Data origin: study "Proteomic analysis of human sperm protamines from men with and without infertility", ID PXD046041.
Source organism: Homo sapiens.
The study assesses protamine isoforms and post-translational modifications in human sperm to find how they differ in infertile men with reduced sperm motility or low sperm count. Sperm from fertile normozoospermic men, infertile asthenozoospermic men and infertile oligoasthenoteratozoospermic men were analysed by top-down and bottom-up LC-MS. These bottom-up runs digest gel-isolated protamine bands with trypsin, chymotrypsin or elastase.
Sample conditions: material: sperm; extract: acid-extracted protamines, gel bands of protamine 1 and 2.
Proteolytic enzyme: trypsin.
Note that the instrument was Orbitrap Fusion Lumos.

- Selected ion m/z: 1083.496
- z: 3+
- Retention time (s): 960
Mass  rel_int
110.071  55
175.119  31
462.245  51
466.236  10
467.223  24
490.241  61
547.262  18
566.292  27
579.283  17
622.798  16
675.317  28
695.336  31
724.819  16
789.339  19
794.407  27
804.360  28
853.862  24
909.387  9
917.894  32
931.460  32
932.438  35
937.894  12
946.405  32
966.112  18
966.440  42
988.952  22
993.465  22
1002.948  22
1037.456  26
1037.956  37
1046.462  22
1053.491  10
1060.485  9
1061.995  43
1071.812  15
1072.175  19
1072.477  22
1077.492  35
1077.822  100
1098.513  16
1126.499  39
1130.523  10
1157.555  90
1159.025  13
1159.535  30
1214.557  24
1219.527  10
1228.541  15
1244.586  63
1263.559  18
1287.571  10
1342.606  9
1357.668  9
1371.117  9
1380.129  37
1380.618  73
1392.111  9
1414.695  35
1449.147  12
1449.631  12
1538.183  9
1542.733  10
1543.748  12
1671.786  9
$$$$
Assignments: [(110.071, "immonium H"), (175.119, "y1+"), (462.245, "a4+"), (466.236, "y7++"), (467.223, "y3+"), (490.241, "b4+"), (547.262, "b5+"), (566.292, "y4+"), (579.283, "y9++"), (622.798, "y10++"), (675.317, "b6+"), (695.336, "y5+"), (724.819, "b13++"), (789.339, "b14++"), (794.407, "y6+"), (804.360, "b7+"), (853.862, "b15++"), (909.387, "b16-NH3++"), (917.894, "b16++"), (931.460, "y7+"), (937.894, "b17-NH3++"), (946.405, "b17++"), (993.465, "y17++"), (1002.948, "b18++"), (1037.456, "b19-H2O++"), (1037.956, "b19-NH3++"), (1046.462, "b19++"), (1053.491, "y18-NH3++"), (1061.995, "y18++"), (1077.492, "precursor-H2O+++"), (1077.822, "precursor-NH3+++"), (1126.499, "b10+"), (1130.523, "y19++"), (1157.555, "y9+"), (1159.025, "y20++"), (1159.535, "y20++ M+1"), (1214.557, "y21-NH3++"), (1219.527, "b22-NH3++"), (1244.586, "y10+"), (1263.559, "b11+"), (1287.571, "y22++"), (1342.606, "y23-H2O++"), (1357.668, "y11+"), (1371.117, "y24-H2O++"), (1380.129, "y24++"), (1414.695, "y12+"), (1542.733, "y13+"), (1543.748, "y13+ M+1"), (1671.786, "y14+")]
Candidate peptides:
* [Gln->pyro-Glu]-QQLHGQEQGHHGQEEQGLSPEHVEVYER | 99%
PTMs: cyclisation to pyroglutamate on the N-terminus | Monoisotopic mass: 3247.4667 Da | Share of listed intensity explained: 81% | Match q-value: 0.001